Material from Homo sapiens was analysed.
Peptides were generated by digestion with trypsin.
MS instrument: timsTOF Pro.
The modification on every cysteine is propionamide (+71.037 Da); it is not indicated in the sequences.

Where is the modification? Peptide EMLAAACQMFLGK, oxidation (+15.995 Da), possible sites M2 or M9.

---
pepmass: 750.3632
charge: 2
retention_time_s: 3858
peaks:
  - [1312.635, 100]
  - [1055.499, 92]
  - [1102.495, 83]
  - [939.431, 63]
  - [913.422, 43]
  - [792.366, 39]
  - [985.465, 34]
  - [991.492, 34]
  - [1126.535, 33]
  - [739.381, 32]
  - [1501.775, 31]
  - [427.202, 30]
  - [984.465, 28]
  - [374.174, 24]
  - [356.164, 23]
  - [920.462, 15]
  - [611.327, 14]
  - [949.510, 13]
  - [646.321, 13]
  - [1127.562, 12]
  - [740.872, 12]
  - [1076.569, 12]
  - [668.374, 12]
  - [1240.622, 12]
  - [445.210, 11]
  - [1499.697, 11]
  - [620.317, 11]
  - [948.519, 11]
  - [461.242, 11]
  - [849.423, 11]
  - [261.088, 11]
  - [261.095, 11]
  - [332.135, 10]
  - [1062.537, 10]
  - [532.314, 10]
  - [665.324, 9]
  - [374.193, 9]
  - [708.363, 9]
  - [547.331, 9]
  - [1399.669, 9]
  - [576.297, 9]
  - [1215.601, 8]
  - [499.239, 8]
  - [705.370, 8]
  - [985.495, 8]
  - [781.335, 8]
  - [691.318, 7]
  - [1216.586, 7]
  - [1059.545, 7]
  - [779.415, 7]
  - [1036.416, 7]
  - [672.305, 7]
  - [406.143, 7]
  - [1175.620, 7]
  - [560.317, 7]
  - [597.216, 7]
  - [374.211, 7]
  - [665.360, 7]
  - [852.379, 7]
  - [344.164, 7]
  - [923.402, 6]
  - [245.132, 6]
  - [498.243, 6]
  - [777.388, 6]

y7 at 913.422, y9 at 1055.499 and y10 at 1126.535 can be explained by M9 but not by M2. Modified at M9: EMLAAACQM[Oxidation]FLGK.

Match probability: 99%
Ions assigned: y5 = 611.33, y6 +Q = 739.38, y7 +C = 913.42, y8 +A = 984.47, y9 +A = 1055.50, y10 +A = 1126.54, y11(2+) +L = 620.32, b2 +EM = 261.09, b3 +L = 374.17, b4 +A = 445.21, b9 = 1036.42, y7-CH4SO = 849.42, y8-CH4SO = 920.46, y10-CH4SO = 1062.54, y11-CH4SO = 1175.62, b3-H2O = 356.16, b4-H2O = 427.20, b5-H2O = 498.24, parent = 1499.70, CQM[Oxidation]F internal = 597.22, y8+i = 985.47